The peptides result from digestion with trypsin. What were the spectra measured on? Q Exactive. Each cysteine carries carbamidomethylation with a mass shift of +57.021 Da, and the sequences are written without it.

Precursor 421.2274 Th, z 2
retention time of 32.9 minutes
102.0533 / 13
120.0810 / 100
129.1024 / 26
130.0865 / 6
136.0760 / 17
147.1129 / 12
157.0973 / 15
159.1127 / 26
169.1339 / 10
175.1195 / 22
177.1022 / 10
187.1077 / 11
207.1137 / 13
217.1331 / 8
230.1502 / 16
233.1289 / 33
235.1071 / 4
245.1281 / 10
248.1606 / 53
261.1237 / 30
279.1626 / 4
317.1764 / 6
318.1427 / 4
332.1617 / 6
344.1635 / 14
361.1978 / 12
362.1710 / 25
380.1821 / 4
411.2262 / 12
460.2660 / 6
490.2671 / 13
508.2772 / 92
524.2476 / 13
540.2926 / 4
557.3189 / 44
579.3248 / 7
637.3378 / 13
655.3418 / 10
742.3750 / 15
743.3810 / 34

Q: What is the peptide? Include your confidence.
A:
1) VSFPYTK, probability 0.99

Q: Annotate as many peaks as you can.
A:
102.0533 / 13 unknown
120.0810 / 100 imm(F)
129.1024 / 26 y1-H2O
130.0865 / 6 y1-NH3
136.0760 / 17 imm(Y)
147.1129 / 12 y1
157.0973 / 15 unknown
159.1127 / 26 a2
169.1339 / 10 unknown
175.1195 / 22 unknown
177.1022 / 10 unknown
187.1077 / 11 b2
207.1137 / 13 int(SF-CO)
217.1331 / 8 int(FP-CO)
230.1502 / 16 y2-H2O
233.1289 / 33 int(PY-CO)
235.1071 / 4 int(SF)
245.1281 / 10 int(FP)
248.1606 / 53 y2
261.1237 / 30 int(PY)
279.1626 / 4 unknown
317.1764 / 6 unknown
318.1427 / 4 unknown
332.1617 / 6 int(SFP)
344.1635 / 14 int(PYT-H2O)
361.1978 / 12 unknown
362.1710 / 25 int(PYT)
380.1821 / 4 unknown
411.2262 / 12 y3
460.2660 / 6 unknown
490.2671 / 13 y4-H2O
508.2772 / 92 y4
524.2476 / 13 unknown
540.2926 / 4 unknown
557.3189 / 44 unknown
579.3248 / 7 unknown
637.3378 / 13 y5-H2O
655.3418 / 10 y5
742.3750 / 15 y6
743.3810 / 34 unknown

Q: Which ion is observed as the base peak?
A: At m/z 120.0810 the ion is imm(F), which denotes the immonium ion of phenylalanine.

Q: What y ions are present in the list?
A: y1, y2, y3, y4, y5 and y6.

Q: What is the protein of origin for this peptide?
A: Lipoprotein (TPE_1998, S5ZPC3, Treponema pedis), residues 244 to 250.

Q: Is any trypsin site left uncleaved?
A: Missed sites: 0.